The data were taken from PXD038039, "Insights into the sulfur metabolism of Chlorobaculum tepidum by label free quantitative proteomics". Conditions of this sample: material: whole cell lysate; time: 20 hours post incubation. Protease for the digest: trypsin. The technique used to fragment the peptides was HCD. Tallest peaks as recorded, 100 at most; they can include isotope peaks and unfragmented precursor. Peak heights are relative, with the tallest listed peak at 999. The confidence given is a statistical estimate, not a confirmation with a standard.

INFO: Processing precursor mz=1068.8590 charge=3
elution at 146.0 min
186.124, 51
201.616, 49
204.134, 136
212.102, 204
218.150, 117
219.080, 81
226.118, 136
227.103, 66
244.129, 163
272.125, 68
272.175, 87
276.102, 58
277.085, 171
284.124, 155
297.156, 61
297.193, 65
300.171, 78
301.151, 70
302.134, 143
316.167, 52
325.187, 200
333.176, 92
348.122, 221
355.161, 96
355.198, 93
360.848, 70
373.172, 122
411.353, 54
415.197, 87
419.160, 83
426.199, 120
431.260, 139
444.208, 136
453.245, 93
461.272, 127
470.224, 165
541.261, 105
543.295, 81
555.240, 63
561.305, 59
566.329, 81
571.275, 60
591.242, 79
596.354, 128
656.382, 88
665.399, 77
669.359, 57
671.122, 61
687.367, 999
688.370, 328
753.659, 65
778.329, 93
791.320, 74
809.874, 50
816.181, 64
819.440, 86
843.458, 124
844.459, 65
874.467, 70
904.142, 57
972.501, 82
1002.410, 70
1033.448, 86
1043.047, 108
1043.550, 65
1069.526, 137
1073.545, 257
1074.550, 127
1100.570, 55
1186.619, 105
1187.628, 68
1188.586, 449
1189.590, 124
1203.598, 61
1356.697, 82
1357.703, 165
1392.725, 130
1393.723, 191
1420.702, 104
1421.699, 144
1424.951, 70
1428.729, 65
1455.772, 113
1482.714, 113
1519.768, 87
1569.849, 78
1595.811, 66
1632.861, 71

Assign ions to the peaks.
  218.150 y2
  272.125 int. EAA
  284.124 b3-H2O
  302.134 b3
  325.187 int. PNI
  333.176 y3
  348.122 int. AM[Oxidation]E
  355.161 b4-H2O
  355.198 int. PEK
  373.172 b4
  419.160 int. EAAM[Oxidation]
  426.199 b5-H2O
  444.208 b5
  453.245 int. PNIQ
  461.272 y4
  470.224 int. PEKD
  541.261 int. PEKDA
  566.329 int. PNIQL
  591.242 b6
  665.399 int. PNIQLV
  669.359 y6-H2O
  687.367 y6
  688.370 y6 isotope
  791.320 b8
  843.458 y8
  844.459 y8 isotope
  972.501 y9
  1033.448 b10
  1043.047 y19++
  1043.550 y19++ isotope
  1073.545 y10
  1074.550 y10 isotope
  1356.697 y13-CH4SO
  1420.702 y13
  1421.699 y13 isotope
  1455.772 y14-CH4SO
  1519.768 y14
  1632.861 y15

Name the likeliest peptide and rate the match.
#1 ATEAAM[Oxidation]EALESPNIQLVSM[Oxidation]ITEGVPEKDAK - 99%